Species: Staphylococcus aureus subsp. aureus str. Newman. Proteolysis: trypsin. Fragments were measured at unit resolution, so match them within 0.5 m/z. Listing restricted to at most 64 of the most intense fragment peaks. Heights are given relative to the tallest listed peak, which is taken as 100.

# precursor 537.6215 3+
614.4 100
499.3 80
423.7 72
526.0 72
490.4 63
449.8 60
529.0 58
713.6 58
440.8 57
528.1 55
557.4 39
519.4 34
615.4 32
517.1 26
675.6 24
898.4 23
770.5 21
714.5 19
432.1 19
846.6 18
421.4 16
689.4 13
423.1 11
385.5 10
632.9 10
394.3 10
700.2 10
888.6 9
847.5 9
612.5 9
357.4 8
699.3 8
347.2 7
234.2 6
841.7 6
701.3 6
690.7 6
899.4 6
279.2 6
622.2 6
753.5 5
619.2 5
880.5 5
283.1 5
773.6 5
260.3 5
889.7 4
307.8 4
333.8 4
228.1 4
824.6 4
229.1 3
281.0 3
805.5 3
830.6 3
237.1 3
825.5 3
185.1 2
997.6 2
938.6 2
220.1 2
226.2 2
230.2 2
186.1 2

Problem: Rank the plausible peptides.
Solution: NPREDGTQVGPIISK (confidence 99%)

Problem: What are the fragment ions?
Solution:
| m/z | ion |
|---|---|
| 234.2 | y2 |
| 279.2 | y5++ |
| 307.8 | y6++ |
| 347.2 | y3 |
| 357.4 | y7++ |
| 385.5 | b7++ |
| 421.4 | y8++ |
| 440.8 | b8-H2O++ |
| 449.8 | b8++ |
| 490.4 | b9-H2O++ |
| 499.3 | b9++ |
| 528.1 | b10++ |
| 557.4 | y5 |
| 614.4 | y6 |
| 615.4 | y6 iso1 |
| 632.9 | b12++ |
| 689.4 | b13++ |
| 700.2 | y13++ |
| 713.6 | y7 |
| 714.5 | y7 iso1 |
| 770.5 | b7 |
| 841.7 | y8 |
| 898.4 | b8 |
| 899.4 | b8 iso1 |
| 997.6 | b9 |

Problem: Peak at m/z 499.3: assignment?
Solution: The peak at m/z 499.3 belongs to b9++, i.e. the first 9 residues (NPREDGTQV), charge 2+.

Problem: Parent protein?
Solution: Putative aldehyde dehydrogenase (SAV2122, Q99SD6), residues 310 to 324.

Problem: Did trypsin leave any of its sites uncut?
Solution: 1: after R3.

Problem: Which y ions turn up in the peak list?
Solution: y2, y3, y5, y6, y7, y8 and y13.